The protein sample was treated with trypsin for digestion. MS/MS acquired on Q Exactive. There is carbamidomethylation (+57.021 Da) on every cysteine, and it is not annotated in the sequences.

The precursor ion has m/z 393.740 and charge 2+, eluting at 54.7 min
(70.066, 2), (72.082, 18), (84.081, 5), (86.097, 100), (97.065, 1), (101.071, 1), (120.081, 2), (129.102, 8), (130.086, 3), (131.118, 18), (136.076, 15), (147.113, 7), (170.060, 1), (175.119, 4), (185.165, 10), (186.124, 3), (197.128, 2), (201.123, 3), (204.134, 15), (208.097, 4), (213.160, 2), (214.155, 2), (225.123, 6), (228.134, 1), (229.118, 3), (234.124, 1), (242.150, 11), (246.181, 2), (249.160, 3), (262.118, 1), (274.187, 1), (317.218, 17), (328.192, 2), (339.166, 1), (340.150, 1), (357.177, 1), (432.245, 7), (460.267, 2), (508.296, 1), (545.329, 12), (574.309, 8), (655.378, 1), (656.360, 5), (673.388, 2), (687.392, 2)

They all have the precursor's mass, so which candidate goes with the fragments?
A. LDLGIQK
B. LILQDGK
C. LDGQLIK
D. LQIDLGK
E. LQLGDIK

Answer: D (LQIDLGK).

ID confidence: 0.99
Annotated peaks: 84.08 imm K-NH3, 86.10 imm L/I, 101.07 imm Q, 129.10 y1-H2O, 130.09 y1-NH3, 147.11 y1, 186.12 y2-H2O, 201.12 int(ID-CO), 204.13 y2, 214.16 a2, 225.12 b2-NH3, 229.12 int(ID), 242.15 b2, 317.22 y3, 328.19 y6-H2O²⁺, 357.18 int(QID), 432.25 y4, 545.33 y5, 655.38 y6-H2O, 656.36 y6-NH3, 673.39 y6